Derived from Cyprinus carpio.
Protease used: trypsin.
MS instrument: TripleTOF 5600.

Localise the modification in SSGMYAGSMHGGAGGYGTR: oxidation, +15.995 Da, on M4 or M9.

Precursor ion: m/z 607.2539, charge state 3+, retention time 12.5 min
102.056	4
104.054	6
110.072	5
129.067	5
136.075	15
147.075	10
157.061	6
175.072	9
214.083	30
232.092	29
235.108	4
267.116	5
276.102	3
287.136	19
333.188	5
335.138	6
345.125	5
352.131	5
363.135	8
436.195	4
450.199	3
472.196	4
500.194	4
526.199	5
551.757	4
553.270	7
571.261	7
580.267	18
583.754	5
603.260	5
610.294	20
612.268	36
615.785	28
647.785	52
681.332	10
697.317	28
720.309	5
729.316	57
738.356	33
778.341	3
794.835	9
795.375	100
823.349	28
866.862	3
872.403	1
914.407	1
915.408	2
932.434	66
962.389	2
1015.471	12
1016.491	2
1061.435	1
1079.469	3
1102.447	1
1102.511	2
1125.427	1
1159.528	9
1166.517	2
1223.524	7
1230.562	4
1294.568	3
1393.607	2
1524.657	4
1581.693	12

The evidence from y13 2+ at 612.268, y14 2+ at 647.785 and y15 2+ at 729.316 fits M9 and not M4. Result: site M9, SSGMYAGSM[+15.9949]HGGAGGYGTR.

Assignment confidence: 0.99
Annotated peaks:
imm M: 104.054
imm H: 110.072
internal AG: 129.067
imm Y: 136.075
a2: 147.075
b2-H2O: 157.061
b2: 175.072
b3-H2O: 214.083
b3: 232.092
internal YA: 235.108
internal SGM: 276.102
y3: 333.188
a4: 335.138
b4-H2O: 345.125
internal GMY: 352.131
b4: 363.135
b5: 526.199
y12-CH4SO 2+: 551.757
y5: 553.270
y13-CH4SO 2+: 580.267
y12 2+: 583.754
y13-H2O 2+: 603.260
y6: 610.294
y13 2+: 612.268
y14-CH4SO 2+: 615.785
y14 2+: 647.785
y7: 681.332
y15-CH4SO 2+: 697.317
y15-H2O 2+: 720.309
y15 2+: 729.316
y8: 738.356
y9-NH3: 778.341
y16 2+: 794.835
y9: 795.375
y17 2+: 823.349
y18 2+: 866.862
y10-NH3: 915.408
y10: 932.434
y11-CH4SO: 1015.471
y11: 1079.469
y13-CH4SO: 1159.528
y13: 1223.524
y14-CH4SO: 1230.562
y14: 1294.568
y16-CH4SO: 1524.657
y17-CH4SO: 1581.693